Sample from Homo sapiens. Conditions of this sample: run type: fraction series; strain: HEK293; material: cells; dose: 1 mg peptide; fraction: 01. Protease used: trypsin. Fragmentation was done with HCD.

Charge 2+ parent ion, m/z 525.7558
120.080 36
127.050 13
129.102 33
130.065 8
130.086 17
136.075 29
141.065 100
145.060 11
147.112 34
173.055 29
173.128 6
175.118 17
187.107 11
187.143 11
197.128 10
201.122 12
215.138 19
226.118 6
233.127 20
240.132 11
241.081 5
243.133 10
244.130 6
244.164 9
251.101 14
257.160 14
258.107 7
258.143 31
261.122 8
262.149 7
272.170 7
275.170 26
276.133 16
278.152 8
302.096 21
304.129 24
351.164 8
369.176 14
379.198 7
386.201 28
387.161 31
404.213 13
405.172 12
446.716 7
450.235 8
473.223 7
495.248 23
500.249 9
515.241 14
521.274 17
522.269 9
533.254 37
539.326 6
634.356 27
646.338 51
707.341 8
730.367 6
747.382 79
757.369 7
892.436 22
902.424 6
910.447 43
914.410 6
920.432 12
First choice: [+43.0058]-PYTLEEQK (almost certain, 99%)
Theoretical neutral mass: 1049.5029 Da
Precursor error: -5.6 ppm
Organism: Homo sapiens
Neutral mass: 1049.497 Da
Peak labels:
y1-H2O	129.102
y1-NH3	130.086
imm Y	136.075
b1	141.065
y1	147.112
int TL-CO	187.143
int TL-H2O	197.128
int TL	215.138
int LE	243.133
y2-H2O	257.160
int EQ	258.107
y2-NH3	258.143
y2	275.170
a2	276.133
b2	304.129
y3-H2O	386.201
b3-H2O	387.161
y3	404.213
b3	405.172
int TLEE	473.223
b4-H2O	500.249
y4-H2O	515.241
y4	533.254
y5	646.338
y6	747.382
y7-H2O	892.436
y7	910.447